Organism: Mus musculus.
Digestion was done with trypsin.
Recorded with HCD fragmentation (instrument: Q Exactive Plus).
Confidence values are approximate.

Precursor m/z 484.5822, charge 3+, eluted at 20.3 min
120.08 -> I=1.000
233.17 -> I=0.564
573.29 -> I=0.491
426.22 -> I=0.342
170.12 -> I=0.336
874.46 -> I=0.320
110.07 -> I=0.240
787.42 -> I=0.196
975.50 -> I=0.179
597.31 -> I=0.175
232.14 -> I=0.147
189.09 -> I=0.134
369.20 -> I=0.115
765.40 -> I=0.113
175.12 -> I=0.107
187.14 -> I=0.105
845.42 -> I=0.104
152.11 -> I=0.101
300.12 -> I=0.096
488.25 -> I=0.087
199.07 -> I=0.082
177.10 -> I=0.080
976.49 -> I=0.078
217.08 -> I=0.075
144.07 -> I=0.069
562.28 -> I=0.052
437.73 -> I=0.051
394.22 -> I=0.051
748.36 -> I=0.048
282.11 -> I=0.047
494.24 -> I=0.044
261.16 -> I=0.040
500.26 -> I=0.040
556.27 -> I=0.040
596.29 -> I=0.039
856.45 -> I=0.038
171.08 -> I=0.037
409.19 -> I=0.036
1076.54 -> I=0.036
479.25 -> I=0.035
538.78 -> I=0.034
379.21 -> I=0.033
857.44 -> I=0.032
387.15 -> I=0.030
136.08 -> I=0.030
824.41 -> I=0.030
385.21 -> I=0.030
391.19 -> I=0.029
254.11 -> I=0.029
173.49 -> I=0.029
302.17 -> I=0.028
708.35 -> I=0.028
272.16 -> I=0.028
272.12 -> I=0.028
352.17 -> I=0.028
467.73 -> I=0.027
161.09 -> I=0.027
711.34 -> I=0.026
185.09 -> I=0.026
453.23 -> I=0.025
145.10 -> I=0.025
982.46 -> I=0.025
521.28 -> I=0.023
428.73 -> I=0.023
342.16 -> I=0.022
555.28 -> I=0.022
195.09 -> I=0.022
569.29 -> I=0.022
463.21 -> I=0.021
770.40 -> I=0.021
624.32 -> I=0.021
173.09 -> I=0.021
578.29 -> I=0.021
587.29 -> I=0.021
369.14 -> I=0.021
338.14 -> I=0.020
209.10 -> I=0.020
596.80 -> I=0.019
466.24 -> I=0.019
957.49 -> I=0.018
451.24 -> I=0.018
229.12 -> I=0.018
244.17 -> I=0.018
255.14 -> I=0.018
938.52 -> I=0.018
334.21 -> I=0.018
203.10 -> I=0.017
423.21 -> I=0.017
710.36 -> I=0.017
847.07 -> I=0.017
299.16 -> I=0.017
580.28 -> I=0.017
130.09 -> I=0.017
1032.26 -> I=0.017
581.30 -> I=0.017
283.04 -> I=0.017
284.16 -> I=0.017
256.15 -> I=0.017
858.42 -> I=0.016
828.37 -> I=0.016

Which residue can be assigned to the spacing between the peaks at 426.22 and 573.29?
The distance between the peaks is 147.07, which fits the residue mass of phenylalanine (F), 147.07.

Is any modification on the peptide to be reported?
Yes, it has hydroxyisobutyrylation on K7.

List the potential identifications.
FIDTTSK(+86.04)FGHGR 90%

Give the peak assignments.
120.08 imm. F
233.17 a2
573.29 y5
426.22 y4
874.46 y7
110.07 imm. H
787.42 y6
975.50 y8
232.14 y2
189.09 int TS
369.20 y3
175.12 y1
488.25 y8^2
199.07 int DT-H2O
217.08 int DT
437.73 y7^2
394.22 y6^2
261.16 b2
556.27 y5-NH3
596.29 y10^2
856.45 y7-H2O
171.08 int TS-H2O
1076.54 y9
479.25 y8-H2O^2
538.78 y9^2
857.44 y7-NH3
302.17 int SK(+86.04)
352.17 y3-NH3
161.09 int TS-CO
185.09 int TT-H2O
428.73 y7-H2O^2
342.16 int FGH
195.09 int GH
770.40 y6-NH3
578.29 b5
587.29 y10-H2O^2
957.49 y8-H2O
229.12 int ID
203.10 int TT
284.16 int SK(+86.04)-H2O